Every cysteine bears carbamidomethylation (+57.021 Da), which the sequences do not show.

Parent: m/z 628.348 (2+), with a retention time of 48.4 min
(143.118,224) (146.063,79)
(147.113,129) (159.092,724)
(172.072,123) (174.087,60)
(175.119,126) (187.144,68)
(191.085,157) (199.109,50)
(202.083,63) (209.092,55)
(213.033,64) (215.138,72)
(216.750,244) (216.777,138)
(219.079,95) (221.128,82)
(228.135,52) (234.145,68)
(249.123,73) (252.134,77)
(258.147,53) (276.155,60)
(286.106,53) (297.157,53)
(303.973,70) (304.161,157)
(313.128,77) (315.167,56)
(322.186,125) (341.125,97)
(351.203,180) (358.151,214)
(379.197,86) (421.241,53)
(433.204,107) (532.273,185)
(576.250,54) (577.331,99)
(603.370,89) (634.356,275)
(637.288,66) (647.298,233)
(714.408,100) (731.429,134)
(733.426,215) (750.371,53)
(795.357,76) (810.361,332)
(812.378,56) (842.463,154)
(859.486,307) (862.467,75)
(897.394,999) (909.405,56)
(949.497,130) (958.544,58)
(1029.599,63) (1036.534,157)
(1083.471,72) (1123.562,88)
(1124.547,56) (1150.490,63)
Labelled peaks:
147.113: y1 +K
276.155: y2 +E
603.370: y5 +TLL
731.429: y6 +Q
859.486: y7 +Q
1029.599: y9 +AV
258.147: y2-18
714.408: y6-17
842.463: y7-17
421.241: y7-18(2+)
209.092: b2-18
379.197: b4-18
199.109: a2
Top hit: EPAVQQTLLEK [0.99]
Calculated mass: 1254.6820 Da
Matched intensity: 16%
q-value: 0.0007
Protein match: CD99 molecule (CD99, A0A3Q1NN33)
Location: 176-186
Measured neutral mass: 1254.681 Da
Cleavage: one end was not made by the enzyme
Stretches of unproven order: E1-P2, A3-V4, T7-L9

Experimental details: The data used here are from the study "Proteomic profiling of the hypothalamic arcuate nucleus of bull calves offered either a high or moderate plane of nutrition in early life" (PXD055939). The sample analysed here came from Bos taurus. Recorded for this sample: material: hypothalamic arcuate nucleus. Digestion enzyme: trypsin. Instrument: Q Exactive HF; fragmentation: HCD.